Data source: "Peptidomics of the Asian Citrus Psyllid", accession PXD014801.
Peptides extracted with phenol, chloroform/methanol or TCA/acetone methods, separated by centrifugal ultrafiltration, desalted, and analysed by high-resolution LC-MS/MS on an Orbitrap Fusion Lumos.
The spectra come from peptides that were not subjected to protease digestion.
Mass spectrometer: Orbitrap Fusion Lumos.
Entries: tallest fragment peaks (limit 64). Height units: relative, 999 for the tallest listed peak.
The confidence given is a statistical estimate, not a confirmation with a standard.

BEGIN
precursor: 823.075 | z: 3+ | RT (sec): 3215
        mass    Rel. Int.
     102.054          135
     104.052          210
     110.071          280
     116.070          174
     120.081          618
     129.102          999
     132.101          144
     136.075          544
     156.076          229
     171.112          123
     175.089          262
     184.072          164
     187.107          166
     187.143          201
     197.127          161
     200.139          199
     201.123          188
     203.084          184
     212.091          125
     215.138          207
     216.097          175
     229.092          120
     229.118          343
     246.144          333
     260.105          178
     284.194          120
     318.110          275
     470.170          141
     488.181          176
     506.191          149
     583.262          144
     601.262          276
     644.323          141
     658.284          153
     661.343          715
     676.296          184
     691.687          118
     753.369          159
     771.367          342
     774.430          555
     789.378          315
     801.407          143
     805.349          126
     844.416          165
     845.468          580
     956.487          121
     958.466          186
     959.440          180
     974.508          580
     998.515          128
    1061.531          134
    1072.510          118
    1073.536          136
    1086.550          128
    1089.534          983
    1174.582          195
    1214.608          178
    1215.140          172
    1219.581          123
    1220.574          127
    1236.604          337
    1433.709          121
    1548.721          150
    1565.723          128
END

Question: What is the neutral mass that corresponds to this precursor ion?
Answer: It is 2466.203 Da, since (m/z − 1.00728) × 3 gives that value.

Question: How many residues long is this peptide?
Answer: Length: 22 residues.

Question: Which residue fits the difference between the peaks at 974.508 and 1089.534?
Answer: With a residue mass of 115.027, aspartate (D) matches the gap of 115.026.

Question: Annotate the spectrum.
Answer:
132.101 → y1+
246.144 → y2+
661.343 → y5+
774.430 → y6+
845.468 → y7+
974.508 → y8+
1089.534 → y9+
1236.604 → y10+
1565.723 → y13+
203.084 → b2+
318.110 → b3+
506.191 → b5+
676.296 → b7+
789.378 → b8+
229.118 → y2-NH3+
644.323 → y5-NH3+
956.487 → y8-H2O+
1072.510 → y9-NH3+
1219.581 → y10-NH3+
1548.721 → y13-NH3+
488.181 → b5-H2O+
601.262 → b6-H2O+
658.284 → b7-H2O+
771.367 → b8-H2O+
175.089 → a2+
171.112 → IG internal
187.143 → TI-CO internal
197.127 → TI-H2O internal
215.138 → TI internal
216.097 → TN internal
229.092 → NN internal
260.105 → MQ internal
284.194 → IGI internal
102.054 → imm E
104.052 → imm M
120.081 → imm F
1220.574 → y10-NH3+ M+1

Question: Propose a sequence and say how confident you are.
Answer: MADSTIGIITNNFDEALRMQNI (99%)

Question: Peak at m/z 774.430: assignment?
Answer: At m/z 774.430: y6+, corresponding to the last 6 residues (LRMQNI), charge 1+.

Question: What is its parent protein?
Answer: Zinc finger CCCH domain-containing protein 11A-like (LOC103506837, A0A1S3CWW9), residues 108 to 129.

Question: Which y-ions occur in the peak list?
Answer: y1, y2, y5, y6, y7, y8, y9, y10 and y13.